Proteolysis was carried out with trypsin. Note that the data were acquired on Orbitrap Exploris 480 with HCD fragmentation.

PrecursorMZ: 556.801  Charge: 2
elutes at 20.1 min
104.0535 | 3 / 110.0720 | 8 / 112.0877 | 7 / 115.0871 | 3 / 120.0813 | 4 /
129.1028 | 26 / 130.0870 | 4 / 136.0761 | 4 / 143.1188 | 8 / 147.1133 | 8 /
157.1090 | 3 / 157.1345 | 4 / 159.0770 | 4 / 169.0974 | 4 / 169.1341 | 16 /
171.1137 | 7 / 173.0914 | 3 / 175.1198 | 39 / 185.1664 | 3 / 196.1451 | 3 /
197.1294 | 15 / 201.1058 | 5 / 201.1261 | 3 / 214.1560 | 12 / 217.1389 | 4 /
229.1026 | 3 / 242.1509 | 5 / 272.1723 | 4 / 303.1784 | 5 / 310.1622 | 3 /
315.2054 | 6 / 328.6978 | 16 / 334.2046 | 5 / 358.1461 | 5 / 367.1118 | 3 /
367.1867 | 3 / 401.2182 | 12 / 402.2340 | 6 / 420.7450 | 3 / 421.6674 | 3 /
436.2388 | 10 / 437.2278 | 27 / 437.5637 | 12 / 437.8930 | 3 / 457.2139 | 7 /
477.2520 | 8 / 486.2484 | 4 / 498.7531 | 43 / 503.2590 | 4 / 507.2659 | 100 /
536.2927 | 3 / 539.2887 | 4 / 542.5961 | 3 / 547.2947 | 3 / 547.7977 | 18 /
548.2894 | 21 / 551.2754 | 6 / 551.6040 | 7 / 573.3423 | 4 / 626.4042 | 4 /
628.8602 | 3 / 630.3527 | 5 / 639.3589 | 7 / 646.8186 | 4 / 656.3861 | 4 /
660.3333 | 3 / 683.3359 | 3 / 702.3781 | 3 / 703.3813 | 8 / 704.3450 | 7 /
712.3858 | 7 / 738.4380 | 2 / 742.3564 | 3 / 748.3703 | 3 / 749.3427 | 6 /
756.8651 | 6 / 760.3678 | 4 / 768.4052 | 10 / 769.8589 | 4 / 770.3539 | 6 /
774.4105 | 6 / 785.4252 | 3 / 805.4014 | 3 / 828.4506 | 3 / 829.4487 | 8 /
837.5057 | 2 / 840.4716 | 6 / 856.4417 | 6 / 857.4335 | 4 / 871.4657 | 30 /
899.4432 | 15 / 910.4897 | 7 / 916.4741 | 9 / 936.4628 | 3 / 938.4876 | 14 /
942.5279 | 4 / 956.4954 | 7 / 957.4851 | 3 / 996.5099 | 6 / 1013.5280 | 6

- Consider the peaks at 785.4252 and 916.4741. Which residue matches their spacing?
  A residue mass of 131.0405, that of methionine (M), matches the observed gap of 131.0489.

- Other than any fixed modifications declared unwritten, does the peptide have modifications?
  No, none.

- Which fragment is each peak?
  507.2659 y8++, 498.7531 y8-NH3++, 175.1198 y1, 548.2894 p-NH3++, 547.7977 p-H2O++, 328.6978 y5++, 169.1341 a2, 197.1294 b2, 899.4432 y7-NH3, 938.4876 b8, 401.2182 y3, 768.4052 y6-NH3, 916.4741 y7, 639.3589 y5-NH3, 112.0877 immonium R-NH3, 457.2139 b4, 910.4897 a8, 712.3858 b6, 996.5099 y8-NH3, 1013.5280 y8, 358.1461 internal-PME, 201.1058 internal-PM-CO, 656.3861 y5, 157.1090 y1-H2O, 310.1622 b3-H2O, 104.0535 immonium M, 785.4252 y6, 229.1026 internal-PM

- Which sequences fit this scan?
  VPMEVRPER (99%)